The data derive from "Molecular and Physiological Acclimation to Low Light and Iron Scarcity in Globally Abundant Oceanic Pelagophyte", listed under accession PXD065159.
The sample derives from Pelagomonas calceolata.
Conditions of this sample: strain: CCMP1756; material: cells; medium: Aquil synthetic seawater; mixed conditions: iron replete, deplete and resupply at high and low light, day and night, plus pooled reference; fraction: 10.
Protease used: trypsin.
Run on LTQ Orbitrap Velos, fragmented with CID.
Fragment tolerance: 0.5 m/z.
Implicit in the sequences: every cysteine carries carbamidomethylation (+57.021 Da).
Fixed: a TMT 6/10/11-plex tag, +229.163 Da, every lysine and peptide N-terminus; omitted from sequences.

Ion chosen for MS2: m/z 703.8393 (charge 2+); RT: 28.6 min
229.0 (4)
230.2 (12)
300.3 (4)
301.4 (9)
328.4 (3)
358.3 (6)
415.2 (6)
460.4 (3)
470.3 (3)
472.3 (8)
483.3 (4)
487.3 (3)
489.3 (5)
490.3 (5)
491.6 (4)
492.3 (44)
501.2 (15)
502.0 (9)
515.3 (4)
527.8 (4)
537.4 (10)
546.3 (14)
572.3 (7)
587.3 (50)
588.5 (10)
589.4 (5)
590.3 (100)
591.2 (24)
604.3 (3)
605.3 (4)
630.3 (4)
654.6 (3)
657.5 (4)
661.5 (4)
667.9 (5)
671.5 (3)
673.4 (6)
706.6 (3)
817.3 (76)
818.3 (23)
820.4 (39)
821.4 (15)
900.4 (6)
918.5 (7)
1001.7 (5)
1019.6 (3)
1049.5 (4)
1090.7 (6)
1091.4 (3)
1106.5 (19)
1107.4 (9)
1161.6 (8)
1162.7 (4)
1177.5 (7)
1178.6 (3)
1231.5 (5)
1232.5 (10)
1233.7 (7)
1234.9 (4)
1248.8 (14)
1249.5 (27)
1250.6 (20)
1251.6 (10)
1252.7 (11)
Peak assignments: 229.0 [y2-NH3], 300.3 [y3-NH3], 301.4 [b1], 358.3 [b2], 415.2 [b3], 472.3 [b4], 489.3 [y5], 572.3 [y6-H2O], 587.3 [b5], 588.5 [b5 iso1], 590.3 [y6], 591.2 [y6 iso1], 817.3 [b7], 818.3 [b7 iso1], 820.4 [y8], 821.4 [y8 iso1], 900.4 [b8-H2O], 918.5 [b8], 1049.5 [y11], 1106.5 [y12], 1107.4 [y12 iso1], 1161.6 [b11], 1162.7 [b11 iso1], 1232.5 [b12]
Candidates, best first:
- AGGGDDDTTAAAR (firm)
Modified residues: only the fixed ones
Error: +0.3 ppm
Source protein: lycopene beta-cyclase (PCAL00307_LOCUS2931, A0A7S3ZM03)
Measured neutral mass: 1405.664 Da
Stretches of unproven order: T9-A11